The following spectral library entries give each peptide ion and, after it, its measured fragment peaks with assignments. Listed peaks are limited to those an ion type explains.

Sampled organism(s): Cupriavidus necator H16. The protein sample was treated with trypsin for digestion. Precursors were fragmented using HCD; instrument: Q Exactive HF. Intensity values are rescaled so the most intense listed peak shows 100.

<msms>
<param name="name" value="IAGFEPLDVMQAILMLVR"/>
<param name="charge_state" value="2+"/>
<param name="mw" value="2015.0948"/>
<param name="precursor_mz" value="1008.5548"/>
<mz_array>157.134 175.119 177.102 183.149 185.128 205.098 211.144 229.119 242.150 274.187 276.134 277.118 326.171 334.140 361.223 387.271 389.219 405.177 425.240 490.266 518.262 518.309 631.399 684.339 744.482 749.928 815.519 943.577 1074.617 1173.684 1288.712 1401.789 1402.796 1498.847 1627.898 1831.988</mz_array>
<intensity_array>6.2 11.3 8.5 7.9 9.3 8.3 6.0 2.4 17.3 2.2 10.9 9.3 12.3 8.8 14.9 9.4 5.3 19.9 7.8 8.1 7.5 9.9 10.2 2.2 5.7 14.0 13.8 18.5 34.0 15.2 19.2 5.9 6.6 100.0 12.8 2.1</intensity_array>
<ion>"a2" "y1" "int(GF-CO)" "int(PL-CO)" "b2" "int(GF)" "int(PL)" "int(LD)" "b3" "y2" "int(AGF)" "int(FE)" "int(PLD)" "int(GFE)" "a4" "y3" "b4" "int(AGFE)" "int(PLDV)" "a5" "b5" "y4" "y5" "int(PLDVMQ)" "y6" "y13^2+" "y7" "y8" "y9" "y10" "y11" "y12" "y12 isotope" "y13" "y14" "y16"</ion>
</msms>
Match probability: 0.99

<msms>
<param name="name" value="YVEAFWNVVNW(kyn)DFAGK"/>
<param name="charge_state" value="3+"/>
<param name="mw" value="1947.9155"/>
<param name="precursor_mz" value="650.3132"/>
<mz_array>136.076 147.113 159.092 186.124 201.087 204.135 214.119 229.118 235.144 263.139 275.171 300.155 301.130 305.124 306.160 334.157 348.156 392.182 400.198 420.152 422.240 447.224 448.198 463.219 534.236 537.267 567.219 582.292 610.288 710.316 727.341 796.368 823.379 824.358 841.385 893.384 910.409 923.425 940.453 1009.478 1039.522 1136.539 1153.564</mz_array>
<intensity_array>65.1 4.6 40.2 11.6 8.8 21.5 10.8 4.1 75.4 34.8 22.9 7.0 16.9 10.2 4.3 7.8 10.0 13.5 5.3 9.3 26.4 3.9 6.6 19.0 4.2 24.7 4.1 9.3 20.2 9.5 25.4 11.5 4.2 13.3 100.0 11.3 24.9 6.3 76.9 10.3 14.4 5.0 11.9</intensity_array>
<ion>"imm(Y)" "y1" "imm(W)" "y2-H2O" "int(EA)" "y2" "int(NV)" "int(VE)" "a2" "b2" "y3" "int(VEA)" "int(WN)" "int(NW(kyn))" "int(FW-CO)" "int(FW)" "int(EAF)" "b3" "int(WNV)" "int(NW(kyn)D)" "y4" "int(VEAF)" "int(FWN)" "b4" "int(EAFW)" "y5" "int(NW(kyn)DF)" "a5" "b5" "y6-NH3" "y6" "b6" "y7-H2O" "y7-NH3" "y7" "b7-NH3" "b7" "y8-NH3" "y8" "b8" "y9" "y10-NH3" "y10"</ion>
</msms>
Match probability: 0.90

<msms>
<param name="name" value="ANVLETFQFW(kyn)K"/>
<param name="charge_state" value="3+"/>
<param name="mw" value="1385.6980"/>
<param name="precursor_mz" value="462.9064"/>
<mz_array>101.071 102.055 120.081 129.102 130.086 147.113 169.061 186.087 285.156 320.160 337.187 381.213 398.244 484.256 594.303 595.287 628.330 759.382 860.432 989.473</mz_array>
<intensity_array>8.4 6.0 100.0 12.5 8.1 13.9 8.2 32.9 22.8 7.7 8.1 3.8 3.9 17.1 8.6 15.2 3.5 5.7 8.0 5.0</intensity_array>
<ion>"imm(Q)" "imm(E)" "imm(F)" "y1-H2O" "y1-NH3" "y1" "b2-NH3" "b2" "b3" "y2-NH3" "y2" "b4-NH3" "b4" "y3" "y4-H2O" "y4-NH3" "b6" "y5" "y6" "y7"</ion>
</msms>
Match probability: 0.90